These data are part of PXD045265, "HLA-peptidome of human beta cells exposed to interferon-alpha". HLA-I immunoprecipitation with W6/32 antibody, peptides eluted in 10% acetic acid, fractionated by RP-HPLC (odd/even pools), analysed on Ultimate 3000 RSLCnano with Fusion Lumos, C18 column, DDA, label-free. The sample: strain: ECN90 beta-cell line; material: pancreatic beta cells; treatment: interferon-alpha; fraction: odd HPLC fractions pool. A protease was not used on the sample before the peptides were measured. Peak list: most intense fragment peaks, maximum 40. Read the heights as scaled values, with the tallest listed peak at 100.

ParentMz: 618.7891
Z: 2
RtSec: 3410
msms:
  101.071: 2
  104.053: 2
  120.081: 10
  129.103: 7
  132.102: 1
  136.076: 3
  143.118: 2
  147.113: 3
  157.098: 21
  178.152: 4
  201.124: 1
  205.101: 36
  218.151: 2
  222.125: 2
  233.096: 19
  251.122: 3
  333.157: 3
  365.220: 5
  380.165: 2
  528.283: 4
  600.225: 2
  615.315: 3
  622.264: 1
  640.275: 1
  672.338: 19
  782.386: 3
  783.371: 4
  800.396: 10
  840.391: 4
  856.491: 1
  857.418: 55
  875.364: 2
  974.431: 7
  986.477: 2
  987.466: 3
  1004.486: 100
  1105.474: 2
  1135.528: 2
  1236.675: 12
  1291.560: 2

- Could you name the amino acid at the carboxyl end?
  The residue is lysine (K).

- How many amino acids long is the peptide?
  It has 11 residues.

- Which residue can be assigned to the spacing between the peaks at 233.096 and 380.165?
  The distance between the peaks is 147.069, which fits the residue mass of phenylalanine (F), 147.068.

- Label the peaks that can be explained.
  101.071 -> imm. Q; 104.053 -> imm. M; 120.081 -> imm. F; 129.103 -> y(1)-H2O+; 136.076 -> imm. Y; 147.113 -> y(1)+; 201.124 -> y(2)-NH3+; 205.101 -> a(2)+; 218.151 -> y(2)+; 233.096 -> b(2)+; 333.157 -> internal FGQ; 365.220 -> y(3)+; 380.165 -> b(3)+; 528.283 -> y(4)+; 615.315 -> y(5)+; 622.264 -> b(6)+; 672.338 -> y(6)+; 782.386 -> y(7)-H2O+; 783.371 -> y(7)-NH3+; 800.396 -> y(7)+; 840.391 -> y(8)-NH3+; 857.418 -> y(8)+; 986.477 -> y(9)-H2O+; 987.466 -> y(9)-NH3+; 1004.486 -> y(9)+; 1135.528 -> y(10)+

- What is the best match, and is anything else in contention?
  TMFGQGSYFAK
Confidence: 99%